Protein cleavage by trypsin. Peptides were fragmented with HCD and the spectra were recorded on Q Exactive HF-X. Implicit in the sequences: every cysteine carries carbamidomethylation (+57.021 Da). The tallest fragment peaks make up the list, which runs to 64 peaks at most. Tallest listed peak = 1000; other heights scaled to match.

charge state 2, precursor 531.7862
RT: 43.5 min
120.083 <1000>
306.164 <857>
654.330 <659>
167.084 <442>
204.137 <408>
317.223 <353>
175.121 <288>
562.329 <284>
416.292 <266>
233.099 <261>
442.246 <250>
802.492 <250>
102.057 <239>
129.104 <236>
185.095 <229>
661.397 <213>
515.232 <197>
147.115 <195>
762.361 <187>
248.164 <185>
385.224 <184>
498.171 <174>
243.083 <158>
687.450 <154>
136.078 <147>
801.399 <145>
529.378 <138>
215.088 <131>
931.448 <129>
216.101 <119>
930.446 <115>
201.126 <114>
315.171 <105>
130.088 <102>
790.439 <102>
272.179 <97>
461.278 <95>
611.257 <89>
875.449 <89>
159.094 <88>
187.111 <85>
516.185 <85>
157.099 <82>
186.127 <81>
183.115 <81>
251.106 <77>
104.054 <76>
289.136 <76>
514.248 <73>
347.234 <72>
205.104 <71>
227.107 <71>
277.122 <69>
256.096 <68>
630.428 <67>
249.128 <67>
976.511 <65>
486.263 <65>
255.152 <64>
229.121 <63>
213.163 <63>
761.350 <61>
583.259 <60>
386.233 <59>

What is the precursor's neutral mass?
That works out to 1061.558 Da: (m/z − 1.00728) × 2.

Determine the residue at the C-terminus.
That is lysine (K).

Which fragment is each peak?
147.12 → y1 +K
204.14 → y2 +G
317.22 → y3 +L
416.29 → y4 +V
529.38 → y5 +I
630.43 → y6 +T
687.45 → y7 +G
129.10 → y1-18
130.09 → y1-17
186.13 → y2-18
187.11 → y2-17
243.08 → b2-18
516.19 → b5-18
102.06 → a1
233.10 → a2
104.05 → Imm-M

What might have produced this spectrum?
EMDGTIVLGK
Assignment confidence: 99%
Likely also present: RLDGPDFEVTNVTK (3+), giving y2 248.16, y3 347.23, b3 385.22, b4 442.25, y4 461.28, y5 562.33, b6 654.33, y6 661.40, y7 790.44, b7 801.40, b8 930.45